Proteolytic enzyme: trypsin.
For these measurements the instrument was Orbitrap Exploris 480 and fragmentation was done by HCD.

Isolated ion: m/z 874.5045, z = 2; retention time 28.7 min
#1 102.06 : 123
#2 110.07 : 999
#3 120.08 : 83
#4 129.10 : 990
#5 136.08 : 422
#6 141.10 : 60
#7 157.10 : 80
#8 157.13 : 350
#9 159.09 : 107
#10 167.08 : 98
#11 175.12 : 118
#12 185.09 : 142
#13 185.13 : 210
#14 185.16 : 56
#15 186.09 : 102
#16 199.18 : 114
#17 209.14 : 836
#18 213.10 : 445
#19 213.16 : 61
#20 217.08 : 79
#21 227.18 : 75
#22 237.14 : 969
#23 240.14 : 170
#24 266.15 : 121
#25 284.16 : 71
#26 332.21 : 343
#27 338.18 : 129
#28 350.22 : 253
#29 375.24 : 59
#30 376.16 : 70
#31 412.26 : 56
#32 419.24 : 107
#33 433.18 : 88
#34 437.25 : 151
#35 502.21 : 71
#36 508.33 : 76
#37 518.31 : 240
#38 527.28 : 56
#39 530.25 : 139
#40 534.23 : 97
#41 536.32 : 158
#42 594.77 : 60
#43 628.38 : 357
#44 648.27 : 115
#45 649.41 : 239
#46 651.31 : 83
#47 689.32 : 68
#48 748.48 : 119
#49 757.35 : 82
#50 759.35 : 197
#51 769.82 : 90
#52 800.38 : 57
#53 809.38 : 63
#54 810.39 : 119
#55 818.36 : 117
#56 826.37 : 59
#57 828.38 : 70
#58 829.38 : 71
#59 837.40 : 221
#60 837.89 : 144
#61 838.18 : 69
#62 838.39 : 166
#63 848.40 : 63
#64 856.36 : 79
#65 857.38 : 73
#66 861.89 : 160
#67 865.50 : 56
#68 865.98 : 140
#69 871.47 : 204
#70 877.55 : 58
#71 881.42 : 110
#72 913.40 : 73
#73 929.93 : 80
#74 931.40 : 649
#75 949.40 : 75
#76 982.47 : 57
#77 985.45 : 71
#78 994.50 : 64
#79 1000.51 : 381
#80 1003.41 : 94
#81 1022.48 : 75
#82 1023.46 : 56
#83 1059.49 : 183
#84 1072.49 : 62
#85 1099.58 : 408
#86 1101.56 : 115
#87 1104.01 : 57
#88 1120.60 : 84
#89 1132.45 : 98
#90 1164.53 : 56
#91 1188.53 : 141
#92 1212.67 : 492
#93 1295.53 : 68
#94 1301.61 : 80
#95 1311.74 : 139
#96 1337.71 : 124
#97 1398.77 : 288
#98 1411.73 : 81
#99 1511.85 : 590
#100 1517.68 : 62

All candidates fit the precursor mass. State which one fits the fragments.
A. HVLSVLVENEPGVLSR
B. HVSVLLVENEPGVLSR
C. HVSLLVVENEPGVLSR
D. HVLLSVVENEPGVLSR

The answer is A.

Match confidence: probable
Peak identities: immonium E at 102.06; immonium H at 110.07; int. GV-CO at 129.10; int. GV at 157.10; y1 at 175.12; int. VL-CO at 185.16; a2 at 209.14; int. VL at 213.16; b2 at 237.14; b3-H2O at 332.21; b3 at 350.22; y3 at 375.24; b4-H2O at 419.24; b4 at 437.25; a5 at 508.33; b5-H2O at 518.31; b5 at 536.32; y6 at 628.38; b6 at 649.41; b7 at 748.48; precursor-NH3++ at 865.98; y8 at 871.47; y9 at 1000.51; y10 at 1099.58; b10 at 1120.60; y11 at 1212.67; y12 at 1311.74; y13 at 1398.77; y14 at 1511.85